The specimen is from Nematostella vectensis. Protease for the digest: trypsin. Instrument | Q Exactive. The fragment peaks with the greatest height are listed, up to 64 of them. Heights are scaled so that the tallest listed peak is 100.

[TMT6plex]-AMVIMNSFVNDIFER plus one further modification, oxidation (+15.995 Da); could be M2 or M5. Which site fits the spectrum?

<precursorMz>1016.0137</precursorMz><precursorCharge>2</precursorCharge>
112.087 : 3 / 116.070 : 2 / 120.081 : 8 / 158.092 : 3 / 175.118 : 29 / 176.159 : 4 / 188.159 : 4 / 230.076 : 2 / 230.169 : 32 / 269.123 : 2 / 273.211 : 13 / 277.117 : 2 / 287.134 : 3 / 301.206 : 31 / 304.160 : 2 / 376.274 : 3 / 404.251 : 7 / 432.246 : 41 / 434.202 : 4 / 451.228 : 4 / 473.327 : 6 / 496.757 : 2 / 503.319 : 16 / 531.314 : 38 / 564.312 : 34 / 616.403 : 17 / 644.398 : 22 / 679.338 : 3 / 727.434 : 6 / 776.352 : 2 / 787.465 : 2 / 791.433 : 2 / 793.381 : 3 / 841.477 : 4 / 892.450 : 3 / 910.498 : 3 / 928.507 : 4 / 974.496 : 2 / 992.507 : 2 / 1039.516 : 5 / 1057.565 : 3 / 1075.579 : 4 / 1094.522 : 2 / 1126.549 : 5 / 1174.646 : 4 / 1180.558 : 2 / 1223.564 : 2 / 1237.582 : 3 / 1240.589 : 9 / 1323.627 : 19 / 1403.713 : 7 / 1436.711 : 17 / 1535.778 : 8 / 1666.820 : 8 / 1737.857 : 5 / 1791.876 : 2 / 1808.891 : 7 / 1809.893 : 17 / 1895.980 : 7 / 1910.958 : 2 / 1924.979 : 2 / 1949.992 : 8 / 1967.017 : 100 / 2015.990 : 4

It sits on M5: [TMT6plex]-AMVIM[Oxidation]NSFVNDIFER. Placement on M5 fits b2 at 432.246, b3 at 531.314 and b4 at 644.398; placement on M2 does not.

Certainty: 99%
What each peak is: 112.09 = immonium R-NH3, 120.08 = immonium F, 158.09 = y1-NH3, 175.12 = y1, 230.08 = internal-ND, 230.17 = intact tag, 273.21 = a1, 277.12 = internal-FE, 287.13 = y2-NH3, 301.21 = b1, 304.16 = y2, 404.25 = a2, 432.25 = b2, 434.20 = y3-NH3, 451.23 = y3, 503.32 = a3, 531.31 = b3, 564.31 = y4, 616.40 = a4, 644.40 = b4, 679.34 = y5, 727.43 = b5-CH4SO, 776.35 = y6-NH3, 791.43 = b5, 793.38 = y6, 841.48 = b6-CH4SO, 892.45 = y7, 928.51 = b7-CH4SO, 974.50 = b7-H2O, 992.51 = b7, 1039.52 = y8, 1075.58 = b8-CH4SO, 1126.55 = y9, 1174.65 = b9-CH4SO, 1223.56 = y10-NH3, 1240.59 = y10, 1323.63 = y11-CH4SO, 1403.71 = b11-CH4SO, 1436.71 = y12-CH4SO, 1535.78 = y13-CH4SO, 1666.82 = y14-CH4SO